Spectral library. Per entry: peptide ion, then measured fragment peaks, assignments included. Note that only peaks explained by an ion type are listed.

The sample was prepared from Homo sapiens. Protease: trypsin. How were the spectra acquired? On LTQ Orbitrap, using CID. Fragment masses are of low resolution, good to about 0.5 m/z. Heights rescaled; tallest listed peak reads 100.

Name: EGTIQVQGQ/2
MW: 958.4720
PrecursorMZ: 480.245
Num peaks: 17
203.95 20 y2
315.30 16 y3-NH3
332.20 43 y3
383.16 4 b4-H2O
401.30 18 b4
414.22 7 y4-NH3
431.30 56 y4
432.43 3 y4 13C
471.08 67 parent-H2O++
511.35 11 b5-H2O
529.27 52 b5
542.31 11 y5-NH3
559.23 13 y5
610.22 9 b6-H2O
628.26 100 b6
738.38 3 b7-H2O
756.48 62 b7
Confidence: 0.99